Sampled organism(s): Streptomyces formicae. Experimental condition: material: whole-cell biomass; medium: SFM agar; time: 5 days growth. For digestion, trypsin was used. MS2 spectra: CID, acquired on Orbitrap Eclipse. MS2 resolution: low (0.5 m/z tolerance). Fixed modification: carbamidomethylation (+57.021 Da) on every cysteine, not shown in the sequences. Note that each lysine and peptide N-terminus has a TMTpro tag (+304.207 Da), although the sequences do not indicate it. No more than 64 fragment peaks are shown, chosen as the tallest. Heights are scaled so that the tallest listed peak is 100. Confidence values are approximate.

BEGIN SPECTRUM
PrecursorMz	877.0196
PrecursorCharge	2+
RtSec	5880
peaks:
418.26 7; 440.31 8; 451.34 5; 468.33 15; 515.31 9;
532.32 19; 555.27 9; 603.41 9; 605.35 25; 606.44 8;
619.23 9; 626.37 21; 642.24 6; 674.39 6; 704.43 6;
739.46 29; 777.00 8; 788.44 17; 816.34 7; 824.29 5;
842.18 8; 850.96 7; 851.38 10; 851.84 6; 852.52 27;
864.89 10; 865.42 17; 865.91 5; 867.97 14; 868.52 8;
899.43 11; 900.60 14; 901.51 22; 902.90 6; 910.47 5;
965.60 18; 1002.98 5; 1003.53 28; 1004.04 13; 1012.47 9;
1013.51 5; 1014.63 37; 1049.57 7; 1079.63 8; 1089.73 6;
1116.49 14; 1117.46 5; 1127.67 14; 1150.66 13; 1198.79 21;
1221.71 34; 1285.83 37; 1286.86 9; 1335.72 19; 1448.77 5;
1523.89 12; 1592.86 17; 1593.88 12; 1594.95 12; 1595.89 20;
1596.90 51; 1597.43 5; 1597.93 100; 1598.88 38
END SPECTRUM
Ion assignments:
532.32  y4
603.41  y5
674.39  y6
788.44  y7
901.51  y8
451.34  y8++
1014.63  y9
1127.67  y10
1198.79  y11
1285.83  y12
468.33  b1
555.27  b2
626.37  b3
739.46  b4
852.52  b5
965.60  b6
1079.63  b7
1150.66  b8
1221.71  b9
418.26  y3-NH3
515.31  y4-NH3
440.31  a1
867.97  p-H2O++
1286.86  y12 M+1
Top hit: YSAILINAAPLFR (prob. 99%)
Modified residues: only the fixed ones; Molecular formula: C77[13C]7H134N18[15N]2O20; Calculated monoisotopic mass: 1752.0259 Da; Precursor mass error: -0.7 ppm; Taxon: Streptomyces formicae; Order taken from the database: P10-R13